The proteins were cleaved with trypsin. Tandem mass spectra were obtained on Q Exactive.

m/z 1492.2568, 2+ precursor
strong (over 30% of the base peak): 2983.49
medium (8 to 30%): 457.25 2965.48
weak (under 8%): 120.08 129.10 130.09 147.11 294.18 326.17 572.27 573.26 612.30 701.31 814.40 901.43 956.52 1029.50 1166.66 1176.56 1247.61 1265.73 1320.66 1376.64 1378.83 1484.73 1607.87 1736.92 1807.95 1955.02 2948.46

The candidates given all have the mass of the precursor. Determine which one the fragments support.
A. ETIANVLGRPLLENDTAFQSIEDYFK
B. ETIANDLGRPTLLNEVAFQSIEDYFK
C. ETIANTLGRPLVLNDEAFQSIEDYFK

C, peptide ETIANTLGRPLVLNDEAFQSIEDYFK. Match counts for b and y ions: 14 for A, 14 for B and 19 for C.

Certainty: 0.99
Peak assignments: 120.08: imm(F) | 129.10: y1-H2O | 130.09: y1-NH3 | 147.11: y1 | 294.18: y2 | 326.17: b3-H2O | 457.25: y3 | 572.27: y4 | 612.30: b6-H2O | 701.31: y5 | 814.40: y6 | 901.43: y7 | 956.52: b9 | 1029.50: y8 | 1166.66: b11 | 1176.56: y9 | 1247.61: y10 | 1265.73: b12 | 1320.66: y23 2+ | 1376.64: y11 | 1607.87: b15 | 1736.92: b16 | 1807.95: b17 | 1955.02: b18